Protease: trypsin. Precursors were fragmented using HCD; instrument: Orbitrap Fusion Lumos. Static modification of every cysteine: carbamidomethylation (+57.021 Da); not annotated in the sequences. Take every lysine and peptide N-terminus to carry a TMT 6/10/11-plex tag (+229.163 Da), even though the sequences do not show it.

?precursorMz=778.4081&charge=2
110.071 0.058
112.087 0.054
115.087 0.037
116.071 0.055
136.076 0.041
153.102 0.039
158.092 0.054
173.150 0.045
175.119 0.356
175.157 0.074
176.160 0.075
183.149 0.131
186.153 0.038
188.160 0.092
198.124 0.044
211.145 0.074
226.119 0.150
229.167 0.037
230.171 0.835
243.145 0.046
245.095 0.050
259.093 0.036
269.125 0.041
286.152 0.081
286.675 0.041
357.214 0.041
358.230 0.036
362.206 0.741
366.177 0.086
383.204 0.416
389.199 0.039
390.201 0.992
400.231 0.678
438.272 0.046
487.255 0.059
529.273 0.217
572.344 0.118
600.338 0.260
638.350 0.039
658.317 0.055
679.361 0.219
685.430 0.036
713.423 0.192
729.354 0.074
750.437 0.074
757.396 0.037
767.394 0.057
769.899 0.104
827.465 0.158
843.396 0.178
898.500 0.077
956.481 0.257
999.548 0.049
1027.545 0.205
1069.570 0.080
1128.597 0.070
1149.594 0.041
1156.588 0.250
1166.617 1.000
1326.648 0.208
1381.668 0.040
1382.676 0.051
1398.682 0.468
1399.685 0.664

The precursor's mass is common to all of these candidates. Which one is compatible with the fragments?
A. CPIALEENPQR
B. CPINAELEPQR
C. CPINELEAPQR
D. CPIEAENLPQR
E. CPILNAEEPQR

Result: E, CPILNAEEPQR.

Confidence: high
Assignments:
y1	175.119
y3	400.231
y4	529.273
y5	658.317
y6	729.354
y7	843.396
y8	956.481
y9	1069.570
y10	1166.617
b1	390.201
b2	487.255
b3	600.338
b4	713.423
b5	827.465
b6	898.500
b7	1027.545
b8	1156.588
y1-NH3	158.092
y2-NH3	286.152
y3-NH3	383.204
y10-NH3	1149.594
a1	362.206
a3	572.344
a4	685.430
a7	999.548
a8	1128.597
p-NH3++	769.899
int PI-CO	183.149
int PQ-CO	198.124
int PI	211.145
int PQ	226.119
int EE	259.093
int PILN	438.272
int PILNAE	638.350
immonium R-NH3	112.087
tag ion	230.171